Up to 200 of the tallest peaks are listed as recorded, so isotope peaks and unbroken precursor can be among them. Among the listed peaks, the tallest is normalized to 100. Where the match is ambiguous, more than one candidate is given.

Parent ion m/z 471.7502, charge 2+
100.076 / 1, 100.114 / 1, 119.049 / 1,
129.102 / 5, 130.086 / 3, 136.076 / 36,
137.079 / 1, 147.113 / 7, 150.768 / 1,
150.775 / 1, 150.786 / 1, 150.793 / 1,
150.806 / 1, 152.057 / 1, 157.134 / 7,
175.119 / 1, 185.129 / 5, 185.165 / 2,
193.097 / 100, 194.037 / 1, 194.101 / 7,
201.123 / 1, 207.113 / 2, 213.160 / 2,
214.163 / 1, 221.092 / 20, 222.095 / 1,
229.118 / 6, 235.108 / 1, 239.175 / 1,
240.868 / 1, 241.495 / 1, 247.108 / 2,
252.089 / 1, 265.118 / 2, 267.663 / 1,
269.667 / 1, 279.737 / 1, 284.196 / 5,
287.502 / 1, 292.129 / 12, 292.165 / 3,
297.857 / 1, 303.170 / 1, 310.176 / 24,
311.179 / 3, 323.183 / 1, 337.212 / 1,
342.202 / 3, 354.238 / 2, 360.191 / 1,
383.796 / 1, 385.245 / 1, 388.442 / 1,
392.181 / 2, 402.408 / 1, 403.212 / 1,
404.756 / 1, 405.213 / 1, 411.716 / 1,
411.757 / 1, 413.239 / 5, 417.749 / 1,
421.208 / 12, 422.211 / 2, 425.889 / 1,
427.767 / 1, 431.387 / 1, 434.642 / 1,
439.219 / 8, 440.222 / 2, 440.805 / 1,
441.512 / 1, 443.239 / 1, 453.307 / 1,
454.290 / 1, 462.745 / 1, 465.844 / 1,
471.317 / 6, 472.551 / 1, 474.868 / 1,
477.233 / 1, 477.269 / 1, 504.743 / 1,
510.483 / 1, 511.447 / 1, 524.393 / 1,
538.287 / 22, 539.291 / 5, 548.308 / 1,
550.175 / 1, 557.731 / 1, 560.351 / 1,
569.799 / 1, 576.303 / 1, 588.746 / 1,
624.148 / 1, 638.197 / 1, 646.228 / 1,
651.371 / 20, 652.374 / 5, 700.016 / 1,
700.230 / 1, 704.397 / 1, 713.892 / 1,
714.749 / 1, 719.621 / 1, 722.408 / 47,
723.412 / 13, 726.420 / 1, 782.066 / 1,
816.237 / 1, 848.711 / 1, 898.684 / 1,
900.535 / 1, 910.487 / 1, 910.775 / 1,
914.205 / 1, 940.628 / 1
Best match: GYALVEYK, 0.99
Modifications: none; Molecular formula: C45H67N9O13; Monoisotopic mass: 941.4858 Da; Cleavages seen: 7 of 7; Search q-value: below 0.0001; Stretches of unproven order: none
Labelled peaks:
193.097  a2
722.408  y6
136.076  imm. Y
310.176  y2
538.287  y4
651.371  y5
221.092  b2
723.412  y6 iso1
421.208  y3-H2O
292.129  b3
439.219  y3
194.101  a2 iso1
147.113  y1
157.134  AL-CO internal
229.118  VE internal
539.291  y4 iso1
284.196  ALV internal
652.374  y5 iso1
413.239  ALVE internal
129.102  y1-H2O
185.129  AL internal
311.179  y2 iso1
130.086  y1-NH3
292.165  y2-H2O
342.202  LVE internal
213.160  LV internal
422.211  y3-H2O iso1
392.181  VEY internal
440.222  y3 iso1
185.165  LV-CO internal
207.113  YA-CO internal
201.123  VE-CO internal
704.397  y6-H2O
137.079  imm. Y iso1
222.095  b2 iso1
462.745  precursor-H2O++
405.213  b4
235.108  YA internal
443.239  y7++
214.163  LV internal iso1

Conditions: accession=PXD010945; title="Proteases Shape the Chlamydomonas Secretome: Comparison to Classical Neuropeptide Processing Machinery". Organism: Chlamydomonas reinhardtii. Conditions of this sample: material: soluble secretome of mating gametes; extract: SDS-PAGE gel slice, tryptic digest. Enzyme used for proteolysis: trypsin. Acquired on Orbitrap Fusion.